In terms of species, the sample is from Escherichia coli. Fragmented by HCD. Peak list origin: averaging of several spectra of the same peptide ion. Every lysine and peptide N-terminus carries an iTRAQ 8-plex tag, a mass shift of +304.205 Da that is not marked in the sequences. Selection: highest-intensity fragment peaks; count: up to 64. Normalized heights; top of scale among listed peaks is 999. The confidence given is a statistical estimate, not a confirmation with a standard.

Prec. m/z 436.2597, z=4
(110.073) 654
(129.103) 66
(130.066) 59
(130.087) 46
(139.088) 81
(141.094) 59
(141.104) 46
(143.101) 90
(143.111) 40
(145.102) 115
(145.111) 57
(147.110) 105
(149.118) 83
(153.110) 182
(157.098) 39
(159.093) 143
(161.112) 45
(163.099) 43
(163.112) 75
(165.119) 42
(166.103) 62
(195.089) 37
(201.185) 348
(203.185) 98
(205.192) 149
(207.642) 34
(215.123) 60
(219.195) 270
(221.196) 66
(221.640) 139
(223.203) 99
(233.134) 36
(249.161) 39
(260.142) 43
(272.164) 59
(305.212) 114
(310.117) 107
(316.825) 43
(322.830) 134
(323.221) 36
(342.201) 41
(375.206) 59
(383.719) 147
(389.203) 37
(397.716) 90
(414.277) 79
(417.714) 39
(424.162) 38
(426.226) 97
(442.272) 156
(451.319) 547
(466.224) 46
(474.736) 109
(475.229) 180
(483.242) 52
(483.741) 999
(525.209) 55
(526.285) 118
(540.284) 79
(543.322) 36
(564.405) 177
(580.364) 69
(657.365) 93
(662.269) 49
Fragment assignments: y1+ = 451.319, y2+ = 564.405, b1+ = 442.272, b1++ = 221.640, b2+ = 543.322, b2++ = 272.164, b3+ = 657.365, b4++ = 397.716, b5++ = 426.226, b6++ = 483.741, b6+++ = 322.830, b7++ = 540.284, b4-NH3++ = 389.203, b5-NH3++ = 417.714, b6-H2O++ = 474.736, b6-NH3++ = 475.229, a1+ = 414.277, internal-HG = 195.089, internal-HGD = 310.117, internal-NHGD = 424.162, H immonium = 110.073, tag ion = 305.212
Possible identities: {"HTNHGDIVIK": 0.99}
Modified residues: only the fixed ones | Formula: C63[13C]14H128N22[15N]2O21 | Monoisotopic mass: 1741.0096 Da | Bonds covered: 9 of 9 | Protein: Peptidyl-prolyl cis-trans isomerase B (ppiB, P23869) | Position in protein: 5-14 | Residues the ladder does not order: none